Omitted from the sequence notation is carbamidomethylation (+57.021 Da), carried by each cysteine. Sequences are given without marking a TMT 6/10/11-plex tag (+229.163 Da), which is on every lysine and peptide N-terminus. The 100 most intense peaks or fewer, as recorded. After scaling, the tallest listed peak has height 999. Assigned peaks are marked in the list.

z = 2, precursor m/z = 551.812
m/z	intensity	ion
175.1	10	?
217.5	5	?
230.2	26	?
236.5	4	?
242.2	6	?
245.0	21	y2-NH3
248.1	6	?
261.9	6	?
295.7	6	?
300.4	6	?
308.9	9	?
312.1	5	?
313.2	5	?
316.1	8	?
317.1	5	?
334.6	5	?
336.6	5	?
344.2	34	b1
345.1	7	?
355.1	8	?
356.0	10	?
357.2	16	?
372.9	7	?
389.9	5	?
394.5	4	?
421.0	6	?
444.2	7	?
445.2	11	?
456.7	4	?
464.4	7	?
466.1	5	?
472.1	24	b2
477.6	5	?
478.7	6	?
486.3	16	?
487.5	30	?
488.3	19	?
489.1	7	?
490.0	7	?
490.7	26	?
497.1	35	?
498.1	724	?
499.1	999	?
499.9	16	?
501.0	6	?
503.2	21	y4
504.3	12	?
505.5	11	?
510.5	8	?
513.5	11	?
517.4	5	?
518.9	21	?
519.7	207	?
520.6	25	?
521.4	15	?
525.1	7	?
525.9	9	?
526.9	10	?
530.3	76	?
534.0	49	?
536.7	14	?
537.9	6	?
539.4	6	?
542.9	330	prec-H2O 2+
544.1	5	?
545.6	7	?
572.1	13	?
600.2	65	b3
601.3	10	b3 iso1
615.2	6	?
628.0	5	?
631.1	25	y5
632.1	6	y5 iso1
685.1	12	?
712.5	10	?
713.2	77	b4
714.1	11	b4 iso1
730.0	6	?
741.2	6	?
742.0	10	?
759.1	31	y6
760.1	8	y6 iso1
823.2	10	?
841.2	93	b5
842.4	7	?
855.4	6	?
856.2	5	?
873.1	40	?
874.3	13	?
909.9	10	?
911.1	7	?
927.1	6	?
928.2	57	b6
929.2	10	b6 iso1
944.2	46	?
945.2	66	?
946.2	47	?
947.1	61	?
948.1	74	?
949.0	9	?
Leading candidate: NQQLQSR
Estimated probability: 99%
Also possible: nothing close
PTMs: only the fixed ones; Elemental formula: C42[13C]4H80N15[15N]O15; Monoisotopic mass: 1101.6094 Da; Backbone bonds with an ion: 6 of 6; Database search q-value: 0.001; Protein: SLIT-ROBO Rho GTPase-activating protein 1 (Srgap1, Q91Z69); Location: 359-365; Precursor neutral mass: 1101.609 Da; Order not shown by the fragments: none

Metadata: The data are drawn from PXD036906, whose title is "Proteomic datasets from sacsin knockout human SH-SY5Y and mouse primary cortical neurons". Sample species: Mus musculus. The protein sample was treated with trypsin for digestion. MS/MS fragmentation: CID. MS2 resolution: low (0.5 m/z tolerance).